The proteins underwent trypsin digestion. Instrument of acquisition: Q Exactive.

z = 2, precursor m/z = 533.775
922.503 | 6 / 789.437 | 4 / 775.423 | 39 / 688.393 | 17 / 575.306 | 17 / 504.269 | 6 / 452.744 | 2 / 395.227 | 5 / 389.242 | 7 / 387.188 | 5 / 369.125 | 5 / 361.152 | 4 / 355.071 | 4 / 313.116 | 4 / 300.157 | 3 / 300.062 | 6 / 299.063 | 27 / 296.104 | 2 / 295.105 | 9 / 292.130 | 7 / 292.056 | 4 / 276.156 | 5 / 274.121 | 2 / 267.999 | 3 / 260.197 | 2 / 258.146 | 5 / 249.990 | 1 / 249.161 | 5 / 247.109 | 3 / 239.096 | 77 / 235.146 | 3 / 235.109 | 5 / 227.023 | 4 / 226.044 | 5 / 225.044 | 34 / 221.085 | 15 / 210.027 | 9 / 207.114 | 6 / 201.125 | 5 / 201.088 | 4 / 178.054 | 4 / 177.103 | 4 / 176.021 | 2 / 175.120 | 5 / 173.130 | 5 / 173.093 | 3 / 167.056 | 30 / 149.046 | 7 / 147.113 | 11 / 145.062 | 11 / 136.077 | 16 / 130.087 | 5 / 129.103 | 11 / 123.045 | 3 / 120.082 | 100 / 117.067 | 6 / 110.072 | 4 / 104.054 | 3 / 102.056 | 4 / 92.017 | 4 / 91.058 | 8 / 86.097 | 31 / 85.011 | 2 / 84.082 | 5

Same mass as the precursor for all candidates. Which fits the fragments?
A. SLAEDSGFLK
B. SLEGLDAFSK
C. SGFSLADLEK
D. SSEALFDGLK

C, that is, SGFSLADLEK.

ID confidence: 0.99
Ions assigned:
147.11 y1+
276.16 y2+
389.24 y3+
504.27 y4+
575.31 y5+
688.39 y6+
775.42 y7+
145.06 b2+
292.13 b3+
129.10 y1-H2O+
130.09 y1-NH3+
258.15 y2-H2O+
452.74 y8-H2O++
274.12 b3-H2O+
361.15 b4-H2O+
117.07 a2+
173.13 int SL-CO
201.13 int SL
207.11 int FS-CO
235.11 int FS
300.16 int LAD
387.19 int SLAD
84.08 K-NH3 immonium
86.10 L/I immonium
102.06 E immonium
120.08 F immonium